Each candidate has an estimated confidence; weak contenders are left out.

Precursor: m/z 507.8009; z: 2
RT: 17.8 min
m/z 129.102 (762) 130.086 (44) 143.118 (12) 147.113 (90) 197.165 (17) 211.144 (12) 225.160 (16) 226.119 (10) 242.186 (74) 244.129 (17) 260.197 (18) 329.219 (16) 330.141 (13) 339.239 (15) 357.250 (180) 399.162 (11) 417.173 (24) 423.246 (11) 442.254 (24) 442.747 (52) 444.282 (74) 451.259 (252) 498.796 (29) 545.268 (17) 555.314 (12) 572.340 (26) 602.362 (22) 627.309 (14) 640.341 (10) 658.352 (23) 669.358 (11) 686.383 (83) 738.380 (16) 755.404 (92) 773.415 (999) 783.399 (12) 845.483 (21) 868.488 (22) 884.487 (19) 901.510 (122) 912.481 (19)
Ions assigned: 147.11 = y1 +K, 260.20 = y2 +L, 357.25 = y3 +P, 444.28 = y4 +S, 572.34 = y5 +Q, 686.38 = y6 +N, 773.42 = y7 +S, 901.51 = y8 +K, 451.26 = y8²⁺, 242.19 = b2 +IK, 329.22 = b3 +S, 658.35 = b6 +NQS, 755.40 = b7 +P, 868.49 = b8 +L, 129.10 = y1-H2O, 130.09 = y1-NH3, 339.24 = y3-H2O, 555.31 = y5-NH3, 669.36 = y6-NH3, 884.49 = y8-NH3, 442.25 = y8-H2O²⁺, 442.75 = y8-NH3²⁺, 225.16 = b2-NH3, 640.34 = b6-H2O, 738.38 = b7-NH3, 498.80 = precursor-H2O²⁺, 211.14 = internal-PL, 330.14 = internal-SNQ, 417.17 = internal-SNQS
Best match: IKSNQSPLK (0.99)
Chemical formula: C44H79N13O14
Calculated mass: 1013.5869 Da
Mass error: +0.3 ppm
Bonds covered: 8 of 8
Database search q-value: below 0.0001
Protein match: T9SS type A sorting domain-containing protein (Fjoh_3108, A5FF99)
Protein's organism: Flavobacterium johnsoniae
Neutral mass: 1013.587 Da
Residues the ladder does not order: none

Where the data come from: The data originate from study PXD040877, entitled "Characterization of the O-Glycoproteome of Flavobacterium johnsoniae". The sample material stems from Flavobacterium johnsoniae UW101. The sample: strain: UW101; extract: SDS-PAGE gel bands, trypsin digest. enzyme=trypsin. Instrument used: Orbitrap Fusion Lumos.